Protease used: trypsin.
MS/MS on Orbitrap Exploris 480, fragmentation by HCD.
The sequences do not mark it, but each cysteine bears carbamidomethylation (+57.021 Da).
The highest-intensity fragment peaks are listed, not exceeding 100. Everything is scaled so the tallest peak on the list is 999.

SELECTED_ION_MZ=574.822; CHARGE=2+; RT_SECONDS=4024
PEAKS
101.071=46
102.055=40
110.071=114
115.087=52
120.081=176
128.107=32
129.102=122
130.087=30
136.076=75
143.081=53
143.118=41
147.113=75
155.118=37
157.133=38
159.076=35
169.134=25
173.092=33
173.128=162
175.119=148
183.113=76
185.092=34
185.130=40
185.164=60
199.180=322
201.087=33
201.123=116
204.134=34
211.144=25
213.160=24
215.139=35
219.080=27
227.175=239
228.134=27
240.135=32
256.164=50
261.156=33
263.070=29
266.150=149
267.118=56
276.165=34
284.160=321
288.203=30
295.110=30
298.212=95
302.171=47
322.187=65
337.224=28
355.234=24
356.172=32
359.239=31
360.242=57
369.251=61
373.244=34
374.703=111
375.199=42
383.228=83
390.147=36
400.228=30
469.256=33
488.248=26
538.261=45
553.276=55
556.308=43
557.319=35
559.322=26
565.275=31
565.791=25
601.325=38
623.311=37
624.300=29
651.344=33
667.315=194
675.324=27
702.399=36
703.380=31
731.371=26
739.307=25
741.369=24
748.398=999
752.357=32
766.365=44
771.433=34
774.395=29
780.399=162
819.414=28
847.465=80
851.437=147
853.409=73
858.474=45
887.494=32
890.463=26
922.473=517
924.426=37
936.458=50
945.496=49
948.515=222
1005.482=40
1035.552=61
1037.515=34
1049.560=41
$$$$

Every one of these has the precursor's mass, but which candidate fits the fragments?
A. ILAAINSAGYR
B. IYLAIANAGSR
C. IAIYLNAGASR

Result: A, ILAAINSAGYR. The matched b and y ions number 10 for A, 3 for B and 6 for C.

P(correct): 95%
Marked peaks:
- 922.473: y9
- 199.180: a2
- 227.175: b2
- 667.315: y6
- 780.399: y7
- 175.119: y1
- 851.437: y8
- 298.212: b3
- 136.076: imm Y
- 369.251: b4
- 1035.552: y10
- 553.276: y5
- 256.164: internal LAA
Looks chimeric with: VTTVPLYAER (2+, m/z 574.82): b2 201.123, b3 302.171, y3 375.199, y4 538.261, y5 651.344, y6 748.398, y7 847.465, y8 948.515, y9 1049.560